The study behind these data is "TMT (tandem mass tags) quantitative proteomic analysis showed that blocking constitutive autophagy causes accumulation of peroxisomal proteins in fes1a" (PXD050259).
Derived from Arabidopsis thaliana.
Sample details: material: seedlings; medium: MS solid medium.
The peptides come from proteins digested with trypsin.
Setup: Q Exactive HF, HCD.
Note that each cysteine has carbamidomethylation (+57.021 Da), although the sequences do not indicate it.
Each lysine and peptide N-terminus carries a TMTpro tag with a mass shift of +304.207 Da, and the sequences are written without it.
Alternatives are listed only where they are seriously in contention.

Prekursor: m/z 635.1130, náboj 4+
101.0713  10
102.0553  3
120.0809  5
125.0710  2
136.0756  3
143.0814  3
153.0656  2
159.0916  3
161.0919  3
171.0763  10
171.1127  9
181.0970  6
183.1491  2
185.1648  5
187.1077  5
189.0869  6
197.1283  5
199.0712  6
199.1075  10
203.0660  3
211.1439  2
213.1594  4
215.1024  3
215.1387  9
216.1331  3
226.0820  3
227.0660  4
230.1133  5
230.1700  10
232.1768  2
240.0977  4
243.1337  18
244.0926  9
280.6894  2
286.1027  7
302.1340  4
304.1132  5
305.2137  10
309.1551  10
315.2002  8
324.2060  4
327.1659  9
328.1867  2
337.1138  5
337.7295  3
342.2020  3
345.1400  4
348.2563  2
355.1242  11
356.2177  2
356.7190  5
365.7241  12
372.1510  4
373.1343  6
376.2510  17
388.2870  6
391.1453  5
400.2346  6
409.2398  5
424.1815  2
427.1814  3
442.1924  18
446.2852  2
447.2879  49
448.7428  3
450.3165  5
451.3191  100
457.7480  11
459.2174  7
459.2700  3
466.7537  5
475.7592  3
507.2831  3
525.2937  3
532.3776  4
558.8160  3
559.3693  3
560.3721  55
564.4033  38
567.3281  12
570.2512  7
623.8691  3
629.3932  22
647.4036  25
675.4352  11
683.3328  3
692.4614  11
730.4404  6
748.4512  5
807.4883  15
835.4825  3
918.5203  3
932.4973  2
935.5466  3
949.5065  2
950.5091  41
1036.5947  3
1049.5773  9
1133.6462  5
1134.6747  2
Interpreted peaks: 451.32 y1, 564.40 y2, 692.46 y3, 807.49 y4, 935.55 y5, 1036.59 y6, 1133.65 y7, 567.33 y7(2+), 623.87 y8(2+), 376.25 b1, 447.29 b2, 560.37 b3, 647.40 b4, 748.45 b5, 835.48 b6, 950.51 b7, 1049.58 b8, 675.44 y3-NH3, 918.52 y5-NH3, 459.27 y5-H2O(2+), 558.82 y7-NH3(2+), 629.39 b4-H2O, 730.44 b5-H2O, 932.50 b7-H2O, 348.26 a1, 532.38 a3, 161.09 int(ST-CO), 171.08 int(ST-H2O), 171.11 int(PT-CO), 181.10 int(PT-H2O), 183.15 int(LP-CO), 185.16 int(VI-CO), 187.11 int(DV-CO), 189.09 int(ST), 199.11 int(PT), 203.07 int(SD), 211.14 int(LP), 213.16 int(VI), 215.10 int(DV), 215.14 int(IE-CO), 230.11 int(TQ), 243.13 int(IE), 244.09 int(QD), 286.10 int(TSD-H2O), 302.13 int(SDV), 304.11 int(TSD), 309.16 int(PTQ-H2O), 327.17 int(PTQ), 328.19 int(DVI), 342.20 int(VIE), 345.14 int(TQD), 356.22 int(IEL), 372.15 int(QDQ), 391.15 int(STSD), 442.19 int(PTQD), 570.25 int(PTQDQ), 683.33 int(PTQDQL), 101.07 immonium Q, 102.06 immonium E, 305.21 intact tag
Best hit: AALSTSDVIELPTQDQLK [99%]
Chemical formula: C99[13C]14H191N23[15N]4O37 | Monoisotopic mass: 2536.4245 Da | Precursor error: -0.6 ppm | Intensity explained: 78% | Stretches of unproven order: I9-E10